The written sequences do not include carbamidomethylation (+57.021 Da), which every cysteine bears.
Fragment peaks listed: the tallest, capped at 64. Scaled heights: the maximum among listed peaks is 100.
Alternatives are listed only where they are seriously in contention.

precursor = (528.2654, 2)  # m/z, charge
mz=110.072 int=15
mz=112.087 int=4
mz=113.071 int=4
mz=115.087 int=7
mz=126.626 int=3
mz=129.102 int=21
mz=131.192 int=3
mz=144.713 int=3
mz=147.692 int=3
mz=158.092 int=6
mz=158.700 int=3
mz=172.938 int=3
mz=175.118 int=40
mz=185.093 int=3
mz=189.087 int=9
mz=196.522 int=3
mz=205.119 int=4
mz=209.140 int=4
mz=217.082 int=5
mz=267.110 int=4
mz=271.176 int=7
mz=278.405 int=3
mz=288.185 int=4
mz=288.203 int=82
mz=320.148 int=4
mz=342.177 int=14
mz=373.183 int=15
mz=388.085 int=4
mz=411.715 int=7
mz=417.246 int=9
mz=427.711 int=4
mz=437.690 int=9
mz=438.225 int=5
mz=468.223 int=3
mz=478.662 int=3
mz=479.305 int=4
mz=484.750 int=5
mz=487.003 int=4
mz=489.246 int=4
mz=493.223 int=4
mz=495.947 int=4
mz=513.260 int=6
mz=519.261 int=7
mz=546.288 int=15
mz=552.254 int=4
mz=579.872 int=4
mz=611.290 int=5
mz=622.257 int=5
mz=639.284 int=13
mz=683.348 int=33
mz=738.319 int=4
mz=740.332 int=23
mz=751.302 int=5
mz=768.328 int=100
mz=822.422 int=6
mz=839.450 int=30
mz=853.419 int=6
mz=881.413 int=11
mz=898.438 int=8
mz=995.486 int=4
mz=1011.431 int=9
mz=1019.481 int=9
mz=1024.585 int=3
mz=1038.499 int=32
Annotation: 175.118 is y1, 288.203 is y2, 417.246 is y3, 546.288 is y4, 683.348 is y5, 342.177 is y5 2+, 839.450 is y6, 484.750 is y7 2+, 217.082 is b2, 373.183 is b3, 639.284 is b5, 320.148 is b5 2+, 768.328 is b6, 881.413 is b7, 158.092 is y1-NH3, 271.176 is y2-NH3, 822.422 is y6-NH3, 411.715 is y6-NH3 2+, 622.257 is b5-NH3, 751.302 is b6-NH3, 189.087 is a2, 611.290 is a5, 740.332 is a6, 853.419 is a7, 519.261 is prec-H2O 2+, 267.110 is int(HE), 552.254 is int(ERHE), 110.072 is immonium H, 112.087 is immonium R-NH3
Candidate sequences:
- SERHEEIR - 99%
Precursor mass error: +0.6 ppm | Intensity explained: 71% | Backbone bonds with an ion: 7 of 7 | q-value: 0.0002 | From protein: Large ribosomal subunit protein eL8 (rpl-7A, Q966C6) | Protein's organism: Caenorhabditis elegans | Precursor neutral mass: 1054.516 Da | Residues the ladder does not order: none

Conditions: organism=Caenorhabditis elegans. Experimental condition: strain: syp-4::ha(ie29); gfp::cosa-1(meIs8); genotype: HA-tagged SYP-4, GFP-tagged COSA-1; material: meiotic nuclei from germline; time: young adult (48 hours after L1); medium: peptone-enriched nematode growth medium with E. coli OP50; treatment: bait: anti-HA antibody (SYP-4::HA); extract: anti-HA immunoprecipitation, in-gel digestion. Digestion: chymotrypsin.